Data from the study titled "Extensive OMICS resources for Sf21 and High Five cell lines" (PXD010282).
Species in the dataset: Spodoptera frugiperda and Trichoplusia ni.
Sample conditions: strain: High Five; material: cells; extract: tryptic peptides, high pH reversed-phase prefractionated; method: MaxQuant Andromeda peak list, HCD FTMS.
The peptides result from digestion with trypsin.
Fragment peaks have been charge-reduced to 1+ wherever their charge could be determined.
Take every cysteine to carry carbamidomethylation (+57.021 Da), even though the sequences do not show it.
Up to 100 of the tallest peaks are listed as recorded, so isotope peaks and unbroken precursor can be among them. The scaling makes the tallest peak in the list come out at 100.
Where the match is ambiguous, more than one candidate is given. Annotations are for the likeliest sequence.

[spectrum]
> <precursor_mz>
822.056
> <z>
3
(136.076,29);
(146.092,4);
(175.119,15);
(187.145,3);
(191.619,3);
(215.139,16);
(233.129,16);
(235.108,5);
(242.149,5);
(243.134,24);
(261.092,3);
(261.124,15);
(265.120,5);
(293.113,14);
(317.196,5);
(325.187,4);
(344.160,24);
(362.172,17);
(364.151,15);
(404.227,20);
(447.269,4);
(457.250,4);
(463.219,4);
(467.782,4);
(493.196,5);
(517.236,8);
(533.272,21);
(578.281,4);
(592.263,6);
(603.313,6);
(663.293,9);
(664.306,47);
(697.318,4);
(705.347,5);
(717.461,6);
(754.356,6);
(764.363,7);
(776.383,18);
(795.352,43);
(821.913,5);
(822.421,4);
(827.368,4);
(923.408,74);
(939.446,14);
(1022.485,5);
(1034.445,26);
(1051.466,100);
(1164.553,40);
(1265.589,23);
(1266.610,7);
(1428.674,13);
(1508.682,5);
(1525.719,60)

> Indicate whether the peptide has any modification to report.
No, none.

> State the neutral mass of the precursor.
With 1.00728 as the proton mass, (m/z − 1.00728) × 3 = 2463.146 Da.

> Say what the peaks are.
* 175.119 = y1
* 317.196 = y3
* 404.227 = y4
* 533.272 = y5
* 664.306 = y6
* 795.352 = y7
* 923.408 = y8
* 1051.466 = y9
* 1164.553 = y10
* 1265.589 = y11
* 1428.674 = y12
* 1525.719 = y13
* 243.134 = b2
* 705.347 = b6
* 776.383 = b7
* 939.446 = b8
* 1034.445 = y9-NH3
* 1508.682 = y13-NH3
* 754.356 = y13-H2O++
* 517.236 = b4-H2O
* 215.139 = a2
* 233.129 = YP-CO internal
* 235.108 = AY internal
* 242.149 = IQ internal
* 261.092 = ME internal
* 261.124 = YP internal
* 265.120 = YT internal
* 293.113 = EY internal
* 344.160 = PYT-H2O internal
* 362.172 = PYT internal
* 364.151 = YEA internal
* 463.219 = YEAV internal
* 493.196 = EYEA internal
* 603.313 = PYTIQ internal
* 136.076 = immonium Y

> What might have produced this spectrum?
IEYEAVAYPYTIQQMMESAAR
Certainty: confident
Other possibilities: none close

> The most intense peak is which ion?
The identity of the m/z 1051.466 peak is y9: the last 9 residues (QQMMESAAR), charge 1+.

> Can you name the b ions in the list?
b2, b6, b7 and b8.

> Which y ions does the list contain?
y1, y3, y4, y5, y6, y7, y8, y9, y10, y11, y12 and y13.

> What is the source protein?
Large ribosomal subunit protein mL64 (LOC113508558, A0A7E5X2P7, Trichoplusia ni), residues 114 to 134.